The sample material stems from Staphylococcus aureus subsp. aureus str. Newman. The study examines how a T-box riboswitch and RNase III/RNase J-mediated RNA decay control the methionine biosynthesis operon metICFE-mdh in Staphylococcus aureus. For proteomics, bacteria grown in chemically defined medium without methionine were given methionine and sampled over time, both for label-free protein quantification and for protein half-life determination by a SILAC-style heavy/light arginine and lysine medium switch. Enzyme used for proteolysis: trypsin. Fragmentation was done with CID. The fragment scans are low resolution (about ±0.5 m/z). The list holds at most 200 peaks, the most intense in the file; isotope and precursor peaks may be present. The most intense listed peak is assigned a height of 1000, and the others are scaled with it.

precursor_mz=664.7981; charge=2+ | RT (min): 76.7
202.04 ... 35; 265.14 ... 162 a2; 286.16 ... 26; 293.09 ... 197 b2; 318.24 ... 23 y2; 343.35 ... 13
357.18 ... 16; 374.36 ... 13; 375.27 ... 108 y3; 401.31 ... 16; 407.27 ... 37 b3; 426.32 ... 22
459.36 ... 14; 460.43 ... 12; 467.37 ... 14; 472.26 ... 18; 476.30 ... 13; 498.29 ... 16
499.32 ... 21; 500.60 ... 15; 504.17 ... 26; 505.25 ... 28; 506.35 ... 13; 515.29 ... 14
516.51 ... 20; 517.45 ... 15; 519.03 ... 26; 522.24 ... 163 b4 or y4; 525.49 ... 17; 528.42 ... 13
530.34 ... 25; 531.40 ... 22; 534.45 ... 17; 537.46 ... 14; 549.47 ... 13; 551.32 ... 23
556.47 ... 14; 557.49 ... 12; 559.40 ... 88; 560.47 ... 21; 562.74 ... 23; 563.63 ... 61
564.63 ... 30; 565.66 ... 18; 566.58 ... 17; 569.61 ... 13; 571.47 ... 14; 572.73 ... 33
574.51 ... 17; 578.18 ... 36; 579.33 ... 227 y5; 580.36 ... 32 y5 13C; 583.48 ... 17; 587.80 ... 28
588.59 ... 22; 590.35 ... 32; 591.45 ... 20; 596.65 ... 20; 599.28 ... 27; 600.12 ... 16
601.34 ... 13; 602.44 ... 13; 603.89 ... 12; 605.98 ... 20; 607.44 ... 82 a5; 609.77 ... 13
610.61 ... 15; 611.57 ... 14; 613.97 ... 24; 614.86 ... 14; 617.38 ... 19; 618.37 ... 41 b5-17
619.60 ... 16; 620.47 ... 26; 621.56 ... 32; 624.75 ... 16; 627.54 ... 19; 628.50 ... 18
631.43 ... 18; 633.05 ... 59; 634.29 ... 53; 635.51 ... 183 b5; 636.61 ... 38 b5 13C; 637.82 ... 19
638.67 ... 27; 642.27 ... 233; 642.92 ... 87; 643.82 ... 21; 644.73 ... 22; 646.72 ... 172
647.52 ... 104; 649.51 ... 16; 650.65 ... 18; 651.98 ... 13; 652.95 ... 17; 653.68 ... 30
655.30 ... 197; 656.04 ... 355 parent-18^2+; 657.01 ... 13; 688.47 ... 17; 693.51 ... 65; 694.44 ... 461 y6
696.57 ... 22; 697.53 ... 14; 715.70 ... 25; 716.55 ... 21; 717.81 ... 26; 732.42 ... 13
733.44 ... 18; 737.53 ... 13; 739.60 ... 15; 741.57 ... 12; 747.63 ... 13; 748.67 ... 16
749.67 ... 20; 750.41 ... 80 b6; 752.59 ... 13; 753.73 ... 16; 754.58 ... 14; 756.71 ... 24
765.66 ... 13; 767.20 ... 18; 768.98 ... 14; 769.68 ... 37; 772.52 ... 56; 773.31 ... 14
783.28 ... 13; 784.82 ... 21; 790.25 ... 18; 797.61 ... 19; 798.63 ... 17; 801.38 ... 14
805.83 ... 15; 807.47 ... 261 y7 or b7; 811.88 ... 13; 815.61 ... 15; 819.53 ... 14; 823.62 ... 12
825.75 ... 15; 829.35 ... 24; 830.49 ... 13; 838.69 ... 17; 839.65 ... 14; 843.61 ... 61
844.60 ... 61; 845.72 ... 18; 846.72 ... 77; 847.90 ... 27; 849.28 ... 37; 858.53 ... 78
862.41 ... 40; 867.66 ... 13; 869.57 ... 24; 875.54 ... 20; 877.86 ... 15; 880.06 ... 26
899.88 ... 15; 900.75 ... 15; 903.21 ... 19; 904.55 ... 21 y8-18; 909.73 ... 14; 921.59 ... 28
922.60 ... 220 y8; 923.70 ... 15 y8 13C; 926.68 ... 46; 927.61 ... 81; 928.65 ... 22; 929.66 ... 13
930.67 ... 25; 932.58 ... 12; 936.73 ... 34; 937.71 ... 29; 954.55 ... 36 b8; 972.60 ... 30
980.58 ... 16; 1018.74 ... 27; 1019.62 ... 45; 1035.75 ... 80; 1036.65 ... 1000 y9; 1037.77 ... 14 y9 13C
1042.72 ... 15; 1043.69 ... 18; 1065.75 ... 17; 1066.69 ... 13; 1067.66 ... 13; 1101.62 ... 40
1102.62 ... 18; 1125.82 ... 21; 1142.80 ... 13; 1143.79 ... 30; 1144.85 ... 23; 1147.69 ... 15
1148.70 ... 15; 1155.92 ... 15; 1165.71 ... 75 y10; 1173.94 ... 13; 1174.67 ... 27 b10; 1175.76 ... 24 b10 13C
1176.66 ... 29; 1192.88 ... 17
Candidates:
1. YENDIDGFGYK[Label:13C(6)15N(2)]	confident
PTMs: a heavy SILAC label on K11
Chemical formula: C54[13C]6H81N11[15N]2O21
Theoretical neutral mass: 1327.5812 Da
Mass error: +0.3 ppm
Explained intensity: 45%
Stretches of unproven order: D4-I5, G7-F8